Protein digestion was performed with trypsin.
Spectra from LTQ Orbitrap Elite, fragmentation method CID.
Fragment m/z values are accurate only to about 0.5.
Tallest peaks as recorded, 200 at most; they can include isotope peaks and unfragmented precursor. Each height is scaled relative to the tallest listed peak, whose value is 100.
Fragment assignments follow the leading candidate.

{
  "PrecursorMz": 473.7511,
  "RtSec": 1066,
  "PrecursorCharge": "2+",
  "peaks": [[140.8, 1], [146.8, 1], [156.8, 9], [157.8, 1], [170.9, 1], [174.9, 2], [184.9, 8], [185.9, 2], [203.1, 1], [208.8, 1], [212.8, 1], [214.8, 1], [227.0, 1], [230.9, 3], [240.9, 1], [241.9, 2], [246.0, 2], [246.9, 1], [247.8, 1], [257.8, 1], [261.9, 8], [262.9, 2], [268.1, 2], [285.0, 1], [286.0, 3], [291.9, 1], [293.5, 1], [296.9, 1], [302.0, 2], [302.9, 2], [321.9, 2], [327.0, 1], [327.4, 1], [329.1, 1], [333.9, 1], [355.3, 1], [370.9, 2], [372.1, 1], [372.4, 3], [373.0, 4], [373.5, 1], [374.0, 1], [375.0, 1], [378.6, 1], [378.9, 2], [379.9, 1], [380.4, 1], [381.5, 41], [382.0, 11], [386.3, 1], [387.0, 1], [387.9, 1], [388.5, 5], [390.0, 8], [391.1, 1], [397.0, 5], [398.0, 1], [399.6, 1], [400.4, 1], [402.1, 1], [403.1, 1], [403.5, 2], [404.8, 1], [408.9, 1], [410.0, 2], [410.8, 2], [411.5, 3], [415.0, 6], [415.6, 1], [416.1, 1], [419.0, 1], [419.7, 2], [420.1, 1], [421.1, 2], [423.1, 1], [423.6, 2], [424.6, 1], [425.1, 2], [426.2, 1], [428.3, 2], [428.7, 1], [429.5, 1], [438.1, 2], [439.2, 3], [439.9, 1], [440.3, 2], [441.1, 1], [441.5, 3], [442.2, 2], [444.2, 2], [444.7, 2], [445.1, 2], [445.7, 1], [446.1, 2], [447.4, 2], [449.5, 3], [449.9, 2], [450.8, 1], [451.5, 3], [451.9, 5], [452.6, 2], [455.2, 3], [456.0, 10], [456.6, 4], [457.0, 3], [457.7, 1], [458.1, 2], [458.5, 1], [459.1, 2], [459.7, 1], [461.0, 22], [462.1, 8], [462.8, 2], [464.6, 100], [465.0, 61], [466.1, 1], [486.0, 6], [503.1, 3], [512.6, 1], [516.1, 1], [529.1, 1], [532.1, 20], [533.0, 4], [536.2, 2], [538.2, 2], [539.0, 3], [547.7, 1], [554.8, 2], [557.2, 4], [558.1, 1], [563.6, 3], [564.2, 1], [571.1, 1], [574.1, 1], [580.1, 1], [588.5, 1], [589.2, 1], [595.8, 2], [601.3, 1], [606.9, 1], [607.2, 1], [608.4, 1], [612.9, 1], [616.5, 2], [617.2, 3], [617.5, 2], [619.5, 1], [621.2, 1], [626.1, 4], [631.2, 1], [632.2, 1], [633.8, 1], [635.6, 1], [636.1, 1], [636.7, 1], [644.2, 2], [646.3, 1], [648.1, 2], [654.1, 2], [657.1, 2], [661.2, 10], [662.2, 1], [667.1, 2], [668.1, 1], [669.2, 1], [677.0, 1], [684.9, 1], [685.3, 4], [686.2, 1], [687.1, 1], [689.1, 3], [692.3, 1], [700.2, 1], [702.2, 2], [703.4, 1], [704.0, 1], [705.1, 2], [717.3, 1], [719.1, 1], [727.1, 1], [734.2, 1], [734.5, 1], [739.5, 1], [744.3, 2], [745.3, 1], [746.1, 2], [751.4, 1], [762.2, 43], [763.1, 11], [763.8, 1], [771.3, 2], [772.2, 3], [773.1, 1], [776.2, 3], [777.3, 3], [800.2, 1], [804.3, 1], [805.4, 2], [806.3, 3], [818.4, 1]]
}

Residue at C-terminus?
Arginine, symbol R.

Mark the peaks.
464.6 [p-H2O^2], 762.2 [y(7)], 381.5 [y(7)^2], 461.0 [y(4)], 532.1 [y(5)], 763.1 [y(7) isotope], 661.2 [y(6)], 156.8 [y(1)-H2O or a(2)], 390.0 [y(3)], 184.9 [b(2)], 261.9 [y(2)], 462.1 [y(4) isotope], 486.0 [b(5)], 415.0 [b(4)], 397.0 [b(4)-H2O], 557.2 [b(6)], 533.0 [y(5) isotope], 685.3 [b(7)], 772.2 [b(8)], 286.0 [b(3)], 174.9 [y(1)], 391.1 [y(3) isotope], 662.2 [y(6) isotope], 773.1 [b(8) isotope], 398.0 [b(4)-H2O isotope], 686.2 [b(7) isotope], 558.1 [b(6) isotope]

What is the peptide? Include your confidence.
AITEAAQSR, probability 95%; else ALTEAAQSR, probability 5%
Mass alone cannot separate the I and L versions.